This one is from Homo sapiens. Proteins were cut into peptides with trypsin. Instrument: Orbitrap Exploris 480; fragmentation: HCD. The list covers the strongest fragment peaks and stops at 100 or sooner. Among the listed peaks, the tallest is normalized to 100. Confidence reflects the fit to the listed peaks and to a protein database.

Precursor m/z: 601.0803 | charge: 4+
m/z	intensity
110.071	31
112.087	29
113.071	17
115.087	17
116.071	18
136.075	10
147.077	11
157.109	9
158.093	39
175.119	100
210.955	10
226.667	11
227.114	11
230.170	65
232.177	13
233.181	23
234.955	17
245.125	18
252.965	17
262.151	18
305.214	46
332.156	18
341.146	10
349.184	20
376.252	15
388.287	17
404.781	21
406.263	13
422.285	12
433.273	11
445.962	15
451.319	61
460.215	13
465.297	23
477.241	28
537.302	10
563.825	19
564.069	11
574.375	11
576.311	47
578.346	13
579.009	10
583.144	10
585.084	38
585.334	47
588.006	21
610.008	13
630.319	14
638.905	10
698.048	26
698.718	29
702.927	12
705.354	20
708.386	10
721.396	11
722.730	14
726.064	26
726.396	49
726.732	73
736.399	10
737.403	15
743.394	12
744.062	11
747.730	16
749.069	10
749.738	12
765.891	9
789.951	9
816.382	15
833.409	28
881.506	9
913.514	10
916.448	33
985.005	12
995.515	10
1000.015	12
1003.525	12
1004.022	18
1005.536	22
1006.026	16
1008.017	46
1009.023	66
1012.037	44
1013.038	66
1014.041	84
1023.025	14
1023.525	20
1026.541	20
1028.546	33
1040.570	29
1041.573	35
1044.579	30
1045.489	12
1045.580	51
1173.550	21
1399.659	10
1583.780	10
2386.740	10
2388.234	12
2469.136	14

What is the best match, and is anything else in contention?
1) [TMTpro]-K[TMTpro]ALSRQEM[Oxidation]QEVQSSR, 0.95

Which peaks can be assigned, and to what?
112.087 (immonium R-NH3), 157.109 (y1-H2O+), 158.093 (y1-NH3+), 175.119 (y1+), 245.125 (y2-NH3+), 262.151 (y2+), 305.214 (intact tag), 332.156 (y3-NH3+), 349.184 (y3+), 404.781 (b2++), 460.215 (y4-NH3+), 477.241 (y4+), 574.375 (b5-NH3++), 576.311 (y5+), 585.084 (prec-CH4SO++++), 585.334 (prec-CH4SO++++ isotope), 702.927 (b7-NH3++), 705.354 (y6+), 816.382 (y7-NH3+), 833.409 (y7+), 913.514 (b10++), 916.448 (y8-CH4SO+), 1045.489 (y9-CH4SO+), 1173.550 (y10-CH4SO+)

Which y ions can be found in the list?
y1, y2, y3, y4, y5, y6 and y7.